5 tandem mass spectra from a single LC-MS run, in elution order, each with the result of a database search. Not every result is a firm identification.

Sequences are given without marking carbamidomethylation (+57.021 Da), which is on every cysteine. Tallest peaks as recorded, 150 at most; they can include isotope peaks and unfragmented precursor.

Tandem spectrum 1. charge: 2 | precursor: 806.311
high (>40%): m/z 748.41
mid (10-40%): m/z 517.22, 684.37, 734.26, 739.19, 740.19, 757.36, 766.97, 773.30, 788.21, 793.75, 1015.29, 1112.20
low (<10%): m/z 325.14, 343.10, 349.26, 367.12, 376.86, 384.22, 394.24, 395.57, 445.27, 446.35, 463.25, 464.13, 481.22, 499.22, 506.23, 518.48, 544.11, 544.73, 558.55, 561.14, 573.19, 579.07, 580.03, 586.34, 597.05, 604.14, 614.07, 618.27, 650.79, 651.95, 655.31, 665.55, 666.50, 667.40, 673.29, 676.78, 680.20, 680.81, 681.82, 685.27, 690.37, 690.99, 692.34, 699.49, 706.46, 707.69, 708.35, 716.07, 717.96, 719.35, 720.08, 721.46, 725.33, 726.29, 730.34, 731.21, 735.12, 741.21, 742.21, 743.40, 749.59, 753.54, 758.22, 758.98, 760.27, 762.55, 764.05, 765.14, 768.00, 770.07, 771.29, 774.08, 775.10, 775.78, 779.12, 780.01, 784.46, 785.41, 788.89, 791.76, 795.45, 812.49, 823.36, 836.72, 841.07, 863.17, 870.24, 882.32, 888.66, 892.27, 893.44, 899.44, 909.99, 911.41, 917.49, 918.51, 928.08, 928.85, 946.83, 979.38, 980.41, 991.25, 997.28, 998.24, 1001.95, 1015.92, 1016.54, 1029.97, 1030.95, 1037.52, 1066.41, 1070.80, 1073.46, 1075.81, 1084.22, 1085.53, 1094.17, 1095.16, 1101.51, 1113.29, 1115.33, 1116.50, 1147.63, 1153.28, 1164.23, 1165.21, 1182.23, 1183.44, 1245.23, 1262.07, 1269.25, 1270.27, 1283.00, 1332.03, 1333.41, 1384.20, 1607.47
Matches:
1) SGPTSS[Phospho]PFSS[Phospho]PASSR, probability 85%
2) SGPTS[Phospho]SPFSS[Phospho]PASSR, probability 10%
Fragment assignments (first sequence): 343.10 b4+, 349.26 y3+, 517.22 y5+, 579.07 b6-H2O+, 597.05 b6+, 684.37 y6+, 685.27 y6+ isotope, 734.26 y13++, 757.36 prec-H3PO4++, 771.29 y7+, 1015.29 y9+

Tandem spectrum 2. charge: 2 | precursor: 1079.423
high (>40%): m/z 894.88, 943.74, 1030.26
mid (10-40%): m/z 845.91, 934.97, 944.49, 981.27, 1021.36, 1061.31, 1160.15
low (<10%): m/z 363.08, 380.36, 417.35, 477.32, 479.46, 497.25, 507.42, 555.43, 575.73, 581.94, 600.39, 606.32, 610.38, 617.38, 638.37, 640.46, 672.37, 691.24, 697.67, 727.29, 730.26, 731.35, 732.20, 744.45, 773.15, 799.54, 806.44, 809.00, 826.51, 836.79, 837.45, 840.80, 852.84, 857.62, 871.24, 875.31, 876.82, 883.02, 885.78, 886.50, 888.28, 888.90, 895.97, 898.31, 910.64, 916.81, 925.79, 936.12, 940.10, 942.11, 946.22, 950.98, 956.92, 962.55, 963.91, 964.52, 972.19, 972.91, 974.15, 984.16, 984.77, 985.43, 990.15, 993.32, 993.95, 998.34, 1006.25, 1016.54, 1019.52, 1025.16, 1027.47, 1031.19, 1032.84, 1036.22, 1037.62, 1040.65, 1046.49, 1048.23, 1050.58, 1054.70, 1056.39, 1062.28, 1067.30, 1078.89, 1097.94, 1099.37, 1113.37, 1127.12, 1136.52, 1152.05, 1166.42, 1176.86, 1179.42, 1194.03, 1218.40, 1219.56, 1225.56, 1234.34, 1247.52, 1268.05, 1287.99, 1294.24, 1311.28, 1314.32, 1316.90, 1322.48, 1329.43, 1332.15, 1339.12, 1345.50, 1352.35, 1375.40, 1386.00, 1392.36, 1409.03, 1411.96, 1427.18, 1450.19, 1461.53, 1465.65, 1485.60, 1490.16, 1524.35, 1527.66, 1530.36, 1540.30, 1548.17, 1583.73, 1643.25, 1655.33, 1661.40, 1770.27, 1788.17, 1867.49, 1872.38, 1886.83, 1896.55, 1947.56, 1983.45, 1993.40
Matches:
1) TAVPQLSEGDGYS[Phospho]S[Phospho]ENTSR, probability 90%
Fragment assignments: 610.38 b6+, 826.51 b8+, 845.91 y15-H3PO4++, 894.88 y16-H3PO4++, 934.97 y16-H2O++, 943.74 y16++, 944.49 y17-H3PO4++, 981.27 b10-NH3+, 993.32 y17++, 998.34 b10+, 1030.26 prec-H3PO4++, 1160.15 y9+, 1234.34 y11-H3PO4+, 1332.15 y11+, 1548.17 y13+

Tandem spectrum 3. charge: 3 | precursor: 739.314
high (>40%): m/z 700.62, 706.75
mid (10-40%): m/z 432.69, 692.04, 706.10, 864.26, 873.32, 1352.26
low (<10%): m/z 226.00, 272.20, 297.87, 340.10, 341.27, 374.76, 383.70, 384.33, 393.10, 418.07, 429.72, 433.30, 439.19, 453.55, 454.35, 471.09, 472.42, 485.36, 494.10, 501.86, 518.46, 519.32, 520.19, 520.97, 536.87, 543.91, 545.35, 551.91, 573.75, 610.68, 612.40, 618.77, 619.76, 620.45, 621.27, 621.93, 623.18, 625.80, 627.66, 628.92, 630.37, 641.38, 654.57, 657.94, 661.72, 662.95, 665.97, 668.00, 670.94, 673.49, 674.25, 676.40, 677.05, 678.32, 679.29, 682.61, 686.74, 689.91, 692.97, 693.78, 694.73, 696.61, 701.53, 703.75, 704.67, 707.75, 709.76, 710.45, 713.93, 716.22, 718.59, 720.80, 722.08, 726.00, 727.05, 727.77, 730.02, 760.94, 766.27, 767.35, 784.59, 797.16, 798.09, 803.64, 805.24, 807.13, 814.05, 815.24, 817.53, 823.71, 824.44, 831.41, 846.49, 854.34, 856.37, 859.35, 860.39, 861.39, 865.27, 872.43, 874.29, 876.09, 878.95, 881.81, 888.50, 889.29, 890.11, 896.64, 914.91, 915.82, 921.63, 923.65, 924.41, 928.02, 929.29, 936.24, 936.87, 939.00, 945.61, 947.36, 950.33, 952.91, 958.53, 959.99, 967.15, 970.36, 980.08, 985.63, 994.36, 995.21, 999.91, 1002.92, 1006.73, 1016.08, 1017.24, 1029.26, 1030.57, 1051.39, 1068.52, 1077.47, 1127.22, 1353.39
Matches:
1) NPQMPQYTS[Phospho]PQPGSALS[Phospho]PR, probability 95%
Fragment assignments: 272.20 y2+, 432.69 y8++, 439.19 y3+, 471.09 b4+, 545.35 y10++, 623.18 y5+, 627.66 b11-H3PO4++, 628.92 y11++, 692.04 y6-H2O+, 692.97 y6-H2O+ isotope, 706.75 prec-H3PO4+++, 859.35 b7+, 860.39 b7+ isotope, 864.26 y8+, 865.27 y8+ isotope, 873.32 y15++, 939.00 y16++, 1029.26 b9-H3PO4+, 1352.26 b11+, 1353.39 b11+ isotope

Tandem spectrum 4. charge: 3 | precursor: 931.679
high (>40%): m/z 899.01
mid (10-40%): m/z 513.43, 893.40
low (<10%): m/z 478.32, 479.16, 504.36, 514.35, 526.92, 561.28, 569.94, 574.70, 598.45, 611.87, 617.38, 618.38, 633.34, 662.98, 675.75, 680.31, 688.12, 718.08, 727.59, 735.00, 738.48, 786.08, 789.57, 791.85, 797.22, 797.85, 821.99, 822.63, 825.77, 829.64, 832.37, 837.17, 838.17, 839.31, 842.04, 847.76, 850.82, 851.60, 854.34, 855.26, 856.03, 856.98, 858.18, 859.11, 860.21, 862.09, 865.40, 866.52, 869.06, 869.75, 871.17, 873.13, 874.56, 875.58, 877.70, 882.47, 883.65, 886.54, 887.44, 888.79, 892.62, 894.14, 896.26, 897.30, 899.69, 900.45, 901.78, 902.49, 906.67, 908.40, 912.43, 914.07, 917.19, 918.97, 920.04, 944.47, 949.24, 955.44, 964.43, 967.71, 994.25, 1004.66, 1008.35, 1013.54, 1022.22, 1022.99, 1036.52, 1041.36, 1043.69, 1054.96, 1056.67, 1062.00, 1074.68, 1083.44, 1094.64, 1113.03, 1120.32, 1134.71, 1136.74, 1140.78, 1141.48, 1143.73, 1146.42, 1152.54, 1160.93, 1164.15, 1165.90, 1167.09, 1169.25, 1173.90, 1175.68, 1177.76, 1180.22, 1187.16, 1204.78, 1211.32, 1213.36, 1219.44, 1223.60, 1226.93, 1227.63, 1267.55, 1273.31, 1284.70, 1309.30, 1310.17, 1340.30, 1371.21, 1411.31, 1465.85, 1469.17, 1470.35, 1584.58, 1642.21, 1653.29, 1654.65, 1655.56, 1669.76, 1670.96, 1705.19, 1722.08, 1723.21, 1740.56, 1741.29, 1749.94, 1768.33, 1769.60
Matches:
1) [Gln->pyro-Glu]-QASAS[Phospho]YDS[Phospho]EEEEEGLPMSYDEKR, probability 55%
2) [Gln->pyro-Glu]-QASASY[Phospho]DS[Phospho]EEEEEGLPMSYDEKR, probability 20%
3) [Gln->pyro-Glu]-QAS[Phospho]ASYDS[Phospho]EEEEEGLPMSYDEKR, probability 15%
Fragment assignments (first sequence): 513.43 y8++, 598.45 y10++, 662.98 y11++, 727.59 y12++, 871.17 y21+++, 899.01 prec-H3PO4+++, 955.44 y16-H3PO4++, 1004.66 y16++, 1062.00 y17++, 1143.73 y18++, 1211.32 b10+, 1226.93 y19++

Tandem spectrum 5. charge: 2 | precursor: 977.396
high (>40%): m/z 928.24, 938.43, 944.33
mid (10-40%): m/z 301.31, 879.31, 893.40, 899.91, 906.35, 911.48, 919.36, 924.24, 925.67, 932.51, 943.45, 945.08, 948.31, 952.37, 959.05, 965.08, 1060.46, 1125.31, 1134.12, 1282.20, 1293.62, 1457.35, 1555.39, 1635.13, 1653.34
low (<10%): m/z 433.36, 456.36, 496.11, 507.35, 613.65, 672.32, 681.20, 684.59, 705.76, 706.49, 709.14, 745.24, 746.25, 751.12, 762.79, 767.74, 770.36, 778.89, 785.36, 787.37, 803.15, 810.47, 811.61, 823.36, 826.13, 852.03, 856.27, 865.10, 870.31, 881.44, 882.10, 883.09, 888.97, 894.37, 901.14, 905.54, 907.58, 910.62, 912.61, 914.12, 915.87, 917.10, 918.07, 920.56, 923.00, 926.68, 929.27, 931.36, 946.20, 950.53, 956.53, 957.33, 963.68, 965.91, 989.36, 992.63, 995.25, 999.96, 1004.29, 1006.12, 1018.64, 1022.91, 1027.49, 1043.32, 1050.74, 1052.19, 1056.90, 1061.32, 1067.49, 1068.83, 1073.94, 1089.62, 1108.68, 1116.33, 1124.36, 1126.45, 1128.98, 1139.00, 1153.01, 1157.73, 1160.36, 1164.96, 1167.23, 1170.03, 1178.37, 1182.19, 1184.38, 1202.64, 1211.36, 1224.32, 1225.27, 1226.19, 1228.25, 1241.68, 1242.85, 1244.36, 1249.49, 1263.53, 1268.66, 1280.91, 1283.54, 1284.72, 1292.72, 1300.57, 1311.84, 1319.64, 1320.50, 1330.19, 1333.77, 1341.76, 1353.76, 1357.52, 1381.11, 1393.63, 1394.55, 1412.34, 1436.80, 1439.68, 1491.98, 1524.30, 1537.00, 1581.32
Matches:
1) FALLQVDSGSGS[Phospho]DS[Phospho]EPGK, probability 60%
2) FALLQVDS[Phospho]GSGS[Phospho]DSEPGK, probability 10%
3) FALLQVDS[Phospho]GS[Phospho]GSDSEPGK, probability 10%
4) FALLQVDS[Phospho]GSGSDS[Phospho]EPGK, probability 5%
5) something unlisted, probability 15%
Fragment assignments (first sequence): 301.31 y3+, 672.32 b6+, 770.36 b7-NH3+, 787.37 b7+, 879.31 y7+, 928.24 prec-H3PO4++, 931.36 b9+, 1167.23 y11+, 1184.38 y12-H3PO4+, 1282.20 y12+, 1283.54 y13-H3PO4+, 1284.72 y13-H3PO4+ isotope, 1357.52 b13+, 1555.39 b15-H3PO4+, 1653.34 b15+

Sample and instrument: This one is from Mus musculus. Conditions of this sample: run type: fraction series; material: testis; extract: phosphopeptides, SCX-IMAC enrichment; fraction: 2. The digest was prepared with trypsin. The mass spectrometer used was LTQ Orbitrap, with CID as the fragmentation method. Fragment masses are of low resolution, good to about 0.5 m/z.